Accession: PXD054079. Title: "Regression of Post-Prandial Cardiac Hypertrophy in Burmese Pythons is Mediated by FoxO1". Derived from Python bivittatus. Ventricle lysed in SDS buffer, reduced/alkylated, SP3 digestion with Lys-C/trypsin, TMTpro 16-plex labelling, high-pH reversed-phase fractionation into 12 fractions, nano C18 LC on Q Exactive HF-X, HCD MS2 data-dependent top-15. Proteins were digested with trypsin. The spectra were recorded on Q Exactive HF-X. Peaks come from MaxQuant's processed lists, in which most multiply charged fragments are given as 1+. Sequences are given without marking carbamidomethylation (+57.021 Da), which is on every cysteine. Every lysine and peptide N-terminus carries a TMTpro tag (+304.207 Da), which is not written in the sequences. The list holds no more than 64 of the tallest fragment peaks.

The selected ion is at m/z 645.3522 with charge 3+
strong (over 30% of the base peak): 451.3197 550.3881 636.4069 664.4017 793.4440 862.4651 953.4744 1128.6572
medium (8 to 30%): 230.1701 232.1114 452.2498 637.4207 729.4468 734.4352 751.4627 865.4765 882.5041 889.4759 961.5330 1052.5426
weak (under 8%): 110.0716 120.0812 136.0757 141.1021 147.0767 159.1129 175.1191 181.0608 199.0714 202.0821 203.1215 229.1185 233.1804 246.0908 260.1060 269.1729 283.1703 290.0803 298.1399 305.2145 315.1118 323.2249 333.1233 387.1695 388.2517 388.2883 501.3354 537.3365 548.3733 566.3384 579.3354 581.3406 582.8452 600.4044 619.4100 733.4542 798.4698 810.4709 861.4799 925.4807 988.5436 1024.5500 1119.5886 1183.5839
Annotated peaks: 451.3197: y1 +K | 550.3881: y2 +V | 637.4207: y3 +S | 751.4627: y4 +N | 882.5041: y5 +M | 452.2498: b1 +M[Oxidation] | 664.4017: b3 +IV | 793.4440: b4 +E | 953.4744: b5 +C | 1052.5426: b6 +V | 1183.5839: b7 +M | 619.4100: y3-H2O | 733.4542: y4-H2O | 734.4352: y4-NH3 | 865.4765: y5-NH3 | 501.3354: b2-CH4SO | 600.4044: b3-CH4SO | 729.4468: b4-CH4SO | 889.4759: b5-CH4SO | 988.5436: b6-CH4SO | 1119.5886: b7-CH4SO | 537.3365: a2 | 636.4069: a3 | 925.4807: a5 | 1024.5500: a6 | 202.0821: int(NS) | 229.1185: int(VE) | 232.1114: int(CV-CO) | 246.0908: int(MN) | 260.1060: int(CV) | 290.0803: int(EC) | 315.1118: int(MNS-H2O) | 333.1233: int(MNS) | 305.2145: intact tag
Best hit: M[Oxidation]IVECVMNSVK - firm
Elemental formula: C70[13C]14H146N16[15N]4O24S3 | Monoisotopic mass: 1933.0332 Da | Share of listed intensity explained: 72% | Protein: Fatty acid-binding protein, epidermal (LOC103052764, A0A9F2R0R4) | Residues: 118-128 | Protein's organism: Python bivittatus | Measured neutral mass: 1933.035 Da | Stretches of unproven order: I2-V3